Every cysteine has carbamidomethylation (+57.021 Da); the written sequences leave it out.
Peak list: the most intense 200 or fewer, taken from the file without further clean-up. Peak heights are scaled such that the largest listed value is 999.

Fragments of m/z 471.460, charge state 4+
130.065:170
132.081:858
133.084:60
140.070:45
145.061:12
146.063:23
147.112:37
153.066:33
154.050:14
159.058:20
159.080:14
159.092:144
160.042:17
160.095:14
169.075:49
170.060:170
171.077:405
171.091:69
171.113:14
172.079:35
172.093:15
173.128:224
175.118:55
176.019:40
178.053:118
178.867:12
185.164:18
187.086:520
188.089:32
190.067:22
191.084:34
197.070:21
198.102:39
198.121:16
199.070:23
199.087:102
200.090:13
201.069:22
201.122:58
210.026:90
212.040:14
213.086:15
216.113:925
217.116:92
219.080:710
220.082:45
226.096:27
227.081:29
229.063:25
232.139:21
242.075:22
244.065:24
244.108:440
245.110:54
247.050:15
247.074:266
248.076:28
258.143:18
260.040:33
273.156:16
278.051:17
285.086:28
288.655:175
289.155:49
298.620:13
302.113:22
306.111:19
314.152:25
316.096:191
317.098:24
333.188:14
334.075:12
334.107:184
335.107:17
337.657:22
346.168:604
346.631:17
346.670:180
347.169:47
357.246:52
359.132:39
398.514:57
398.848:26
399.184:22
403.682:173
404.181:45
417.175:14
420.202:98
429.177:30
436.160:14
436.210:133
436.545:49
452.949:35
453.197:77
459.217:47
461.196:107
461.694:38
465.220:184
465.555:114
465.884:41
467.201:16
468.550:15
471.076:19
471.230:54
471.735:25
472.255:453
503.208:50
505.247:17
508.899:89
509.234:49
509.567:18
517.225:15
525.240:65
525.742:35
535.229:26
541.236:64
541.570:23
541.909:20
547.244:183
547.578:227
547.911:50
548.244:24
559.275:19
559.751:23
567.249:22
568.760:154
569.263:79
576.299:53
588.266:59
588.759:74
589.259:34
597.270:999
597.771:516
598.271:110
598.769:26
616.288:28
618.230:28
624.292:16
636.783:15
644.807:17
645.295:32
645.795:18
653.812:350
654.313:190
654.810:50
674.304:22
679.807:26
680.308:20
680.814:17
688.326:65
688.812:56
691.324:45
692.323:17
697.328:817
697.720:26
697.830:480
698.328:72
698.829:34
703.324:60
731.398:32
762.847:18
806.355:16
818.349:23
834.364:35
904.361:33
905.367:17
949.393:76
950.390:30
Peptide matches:
1) GWDMSLGSKDDDRGMGR [99%]
Intensity explained: 69%
Bonds covered: 14 of 16
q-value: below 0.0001
Precursor neutral mass: 1881.811 Da
Matched peaks: {"175.118": "y1", "232.139": "y2", "420.202": "y4", "576.299": "y5", "288.655": "y5^2", "691.324": "y6", "346.168": "y6^2", "806.355": "y7", "403.682": "y7^2", "461.196": "y8^2", "525.240": "y9^2", "568.760": "y10^2", "597.270": "y11^2", "398.514": "y11^3", "653.812": "y12^2", "436.210": "y12^3", "697.328": "y13^2", "465.220": "y13^3", "762.847": "y14^2", "508.899": "y14^3", "547.244": "y15^3", "244.108": "b2", "359.132": "b3", "559.275": "y5-NH3", "674.304": "y6-NH3", "337.657": "y6-NH3^2", "904.361": "y8-NH3", "559.751": "y10-H2O^2", "588.266": "y11-H2O^2", "588.759": "y11-NH3^2", "644.807": "y12-H2O^2", "645.295": "y12-NH3^2", "688.326": "y13-H2O^2", "688.812": "y13-NH3^2", "226.096": "b2-H2O", "216.113": "a2", "467.201": "prec-NH3^4", "145.061": "internal-GS", "171.113": "internal-LG", "173.128": "internal-SL-CO", "191.084": "internal-MS-CO", "201.069": "internal-MS-H2O", "201.122": "internal-SL", "219.080": "internal-MS", "247.074": "internal-DM", "258.143": "internal-SLG", "273.156": "internal-GSK", "302.113": "internal-WD", "316.096": "internal-DMS-H2O", "334.107": "internal-DMS", "159.092": "immonium W", "160.095": "immonium W isotope", "217.116": "a2 isotope", "220.082": "internal-MS isotope", "245.110": "b2 isotope", "248.076": "internal-DM isotope", "289.155": "y5^2 isotope", "317.098": "internal-DMS-H2O isotope", "335.107": "internal-DMS isotope", "346.670": "y6^2 isotope", "347.169": "y6^2 2nd isotope", "398.848": "y11^3 isotope", "399.184": "y11^3 2nd isotope", "404.181": "y7^2 isotope", "436.545": "y12^3 isotope", "461.694": "y8^2 isotope", "465.555": "y13^3 isotope", "509.234": "y14^3 isotope", "509.567": "y14^3 2nd isotope", "525.742": "y9^2 isotope", "547.578": "y15^3 isotope", "547.911": "y15^3 2nd isotope", "548.244": "y15^3 3rd isotope", "569.263": "y10^2 isotope", "589.259": "y11-NH3^2 isotope", "597.771": "y11^2 isotope", "598.271": "y11^2 2nd isotope", "598.769": "y11^2 3rd isotope", "645.795": "y12-NH3^2 isotope", "654.313": "y12^2 isotope", "654.810": "y12^2 2nd isotope", "692.323": "y6 isotope", "697.830": "y13^2 isotope", "698.328": "y13^2 2nd isotope", "698.829": "y13^2 3rd isotope", "905.367": "y8-NH3 isotope"}

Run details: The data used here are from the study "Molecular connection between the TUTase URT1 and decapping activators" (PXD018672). The sample was taken from Arabidopsis thaliana. Cleavage enzyme: trypsin.